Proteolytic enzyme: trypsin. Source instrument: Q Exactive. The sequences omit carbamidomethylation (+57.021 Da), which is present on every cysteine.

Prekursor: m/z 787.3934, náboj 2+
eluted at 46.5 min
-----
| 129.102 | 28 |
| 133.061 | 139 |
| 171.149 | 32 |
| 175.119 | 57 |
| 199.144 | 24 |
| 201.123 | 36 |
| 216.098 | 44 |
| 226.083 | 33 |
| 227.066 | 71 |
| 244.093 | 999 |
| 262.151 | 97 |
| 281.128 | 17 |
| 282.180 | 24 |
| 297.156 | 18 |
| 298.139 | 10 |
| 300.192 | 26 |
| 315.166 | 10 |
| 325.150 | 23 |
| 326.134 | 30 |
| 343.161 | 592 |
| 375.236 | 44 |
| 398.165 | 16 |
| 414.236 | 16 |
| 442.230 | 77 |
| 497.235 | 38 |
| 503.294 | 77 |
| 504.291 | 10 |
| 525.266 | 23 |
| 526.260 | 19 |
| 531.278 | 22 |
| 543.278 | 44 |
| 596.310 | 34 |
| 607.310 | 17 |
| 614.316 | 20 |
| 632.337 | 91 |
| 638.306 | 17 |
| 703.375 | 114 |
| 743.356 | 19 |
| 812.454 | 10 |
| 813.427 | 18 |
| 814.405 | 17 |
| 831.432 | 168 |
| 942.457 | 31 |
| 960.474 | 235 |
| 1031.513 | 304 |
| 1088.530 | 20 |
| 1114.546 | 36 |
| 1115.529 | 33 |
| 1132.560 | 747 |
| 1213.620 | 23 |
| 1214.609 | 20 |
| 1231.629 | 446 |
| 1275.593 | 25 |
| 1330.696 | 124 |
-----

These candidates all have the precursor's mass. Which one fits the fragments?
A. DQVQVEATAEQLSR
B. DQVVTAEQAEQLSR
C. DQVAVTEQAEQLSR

Option B, DQVVTAEQAEQLSR. Matching b and y ions: 11 for A, 19 for B and 15 for C.

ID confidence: 0.99
What each peak is: 175.119 (y1), 262.151 (y2), 375.236 (y3), 503.294 (y4), 632.337 (y5), 703.375 (y6), 831.432 (y7), 960.474 (y8), 1031.513 (y9), 1132.560 (y10), 1231.629 (y11), 1330.696 (y12), 244.093 (b2), 343.161 (b3), 442.230 (b4), 543.278 (b5), 614.316 (b6), 743.356 (b7), 942.457 (b9), 813.427 (y7-H2O), 814.405 (y7-NH3), 1114.546 (y10-H2O), 1115.529 (y10-NH3), 1213.620 (y11-H2O), 1214.609 (y11-NH3), 607.310 (y11-H2O²⁺), 226.083 (b2-H2O), 227.066 (b2-NH3), 325.150 (b3-H2O), 326.134 (b3-NH3), 525.266 (b5-H2O), 596.310 (b6-H2O), 216.098 (a2), 315.166 (a3), 414.236 (a4), 171.149 (int. VV-CO), 199.144 (int. VV), 201.123 (int. VT), 282.180 (int. VVT-H2O), 300.192 (int. VVT)